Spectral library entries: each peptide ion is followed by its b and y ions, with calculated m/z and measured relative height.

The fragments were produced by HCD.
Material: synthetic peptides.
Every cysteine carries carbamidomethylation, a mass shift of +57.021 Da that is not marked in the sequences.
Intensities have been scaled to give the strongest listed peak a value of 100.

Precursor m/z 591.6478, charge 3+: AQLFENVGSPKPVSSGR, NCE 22
200.103|51% "b2+"
313.187|14% "b3+"
414.240|1% "y8++"
457.756|5% "y9++"
460.255|2% "b4+"
486.267|4% "y10++"
535.801|2% "y11++"
586.309|15% "b11++"
592.823|7% "y12++"
602.326|2% "y6+"
657.344|19% "y13++"
730.878|58% "y14++"
787.420|100% "y15++"

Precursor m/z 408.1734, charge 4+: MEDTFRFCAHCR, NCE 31
175.119|43% "y1+"
236.608|36% "y3++"
261.090|6% "b2+"
272.126|10% "y4++"
335.150|68% "y2+"
336.153|12% "y7+++"
352.142|9% "y5++"
385.176|14% "y8+++"
418.859|53% "y9+++"
425.676|12% "y6++"
457.201|38% "y10+++"
472.209|73% "y3+"
500.215|1% "y11+++"
503.727|44% "y7++"
543.246|52% "y4+"
577.261|100% "y8++"
627.785|100% "y9++"
685.298|68% "y10++"
703.276|18% "y5+"
850.345|14% "y6+"

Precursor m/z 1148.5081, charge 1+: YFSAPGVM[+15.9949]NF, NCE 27
166.086|1% "y1+"
280.129|2% "y2+"
311.139|4% "b2+"
398.171|3% "b3+"
427.165|11% "y3+"
526.233|3% "y4+"
583.254|2% "y5+"
680.307|100% "y6+"
722.351|6% "b7+"
751.344|8% "y7+"
838.376|2% "y8+"
869.386|2% "b8+"
985.445|1% "y9+"

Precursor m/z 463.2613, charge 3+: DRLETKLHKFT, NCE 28
120.066|50% "y1+"
266.648|20% "y4++"
267.134|30% "y2+"
323.190|30% "y5++"
387.237|10% "y6++"
395.229|30% "y3+"
428.748|40% "b7++"
437.761|60% "y7++"
497.277|60% "b8++"
514.262|90% "b4+"
532.288|40% "y4+"
561.325|100% "b9++"
615.310|40% "b5+"
634.859|70% "b10++"
645.372|30% "y5+"
743.405|30% "b6+"

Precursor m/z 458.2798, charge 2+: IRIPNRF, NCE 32
166.086|10% "y1+"
267.145|3% "y4++"
270.192|41% "b2+"
297.690|2% "b5++"
322.187|6% "y2+"
375.740|28% "b6++"
383.277|32% "b3+"
401.738|17% "y6++"
533.283|100% "y4+"
594.372|31% "b5+"
646.367|72% "y5+"

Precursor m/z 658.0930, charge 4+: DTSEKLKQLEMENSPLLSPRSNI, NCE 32
132.102|11% "y1+"
217.082|15% "b2+"
246.145|2% "y2+"
293.669|10% "y5++"
304.114|2% "b3+"
337.185|5% "y6++"
393.727|3% "y7++"
433.157|6% "b4+"
465.748|2% "b8++"
489.278|3% "y4+"
498.795|9% "y9++"
522.290|1% "b9++"
545.263|7% "b14+++"
561.251|4% "b5+"
586.331|75% "y5+"
586.812|3% "b10++"
652.332|7% "b11++"
653.003|1% "b17+++"
673.363|100% "y6+"
716.853|8% "b12++"
729.375|1% "y13++"
773.875|16% "b13++"
786.447|71% "y7+"
795.409|3% "b21+++"
802.430|4% "b7+"
817.391|32% "b14++"
833.423|2% "b22+++"
865.917|4% "b15++"
899.531|12% "y8+"
914.467|4% "y16++"
922.459|7% "b16++"
930.489|2% "b8+"
996.584|5% "y9+"
1043.573|2% "b9+"
1172.616|2% "b10+"

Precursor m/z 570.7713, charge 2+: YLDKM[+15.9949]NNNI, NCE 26
132.102|8% "y1+"
246.145|18% "y2+"
277.155|58% "b2+"
360.188|3% "y3+"
392.182|12% "b3+"
448.203|14% "b7++"
489.240|6% "y8++"
505.224|54% "b8++"
520.277|5% "b4+"
621.266|3% "y5+"
667.312|6% "b5+"
749.361|11% "y6+"
781.355|10% "b6+"
864.388|100% "y7+"
895.398|25% "b7+"
977.472|14% "y8+"
1009.441|16% "b8+"

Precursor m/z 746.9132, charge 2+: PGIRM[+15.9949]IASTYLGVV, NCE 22
217.155|4% "y2+"
274.176|2% "y3+"
387.260|5% "y4+"
472.255|4% "b9++"
553.787|18% "b10++"
610.329|33% "b11++"
638.840|100% "b12++"
684.386|4% "b6+"
688.374|91% "b13++"
738.403|5% "y7+"
755.423|5% "b7+"
842.455|4% "b8+"
943.503|4% "b9+"
1106.566|9% "b10+"
1219.650|4% "b11+"
1276.672|7% "b12+"

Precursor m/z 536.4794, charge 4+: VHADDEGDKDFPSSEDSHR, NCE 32
156.593|6% "y2++"
175.119|28% "y1+"
200.109|20% "y3++"
237.135|88% "b2+"
257.622|14% "y4++"
308.172|16% "b3+"
312.178|14% "y2+"
322.143|7% "y5++"
365.659|20% "y6++"
399.210|67% "y3+"
423.199|5% "b4+"
435.534|3% "y11+++"
457.702|36% "y8++"
484.209|2% "b9++"
492.883|3% "y13+++"
514.237|100% "y4+"
531.236|7% "y9++"
538.226|25% "b5+"
541.723|44% "b10++"
574.240|2% "y15+++"
588.749|2% "y10++"
612.582|4% "y16+++"
615.257|90% "b11++"
636.261|8% "y17+++"
643.279|58% "y5+"
652.797|6% "y11++"
663.784|4% "b12++"
667.268|11% "b6+"
681.947|9% "y18+++"
707.299|8% "b13++"
710.310|3% "y12++"
724.290|3% "b7+"
730.311|75% "y6+"
738.821|8% "y13++"
750.815|3% "b14++"
803.342|2% "y14++"
817.344|50% "y7+"
839.317|13% "b8+"
860.856|7% "y15++"
914.396|24% "y8+"
918.369|4% "y16++"
967.412|4% "b9+"
1061.465|4% "y9+"
1082.438|4% "b10+"
1176.492|3% "y10+"
1229.507|4% "b11+"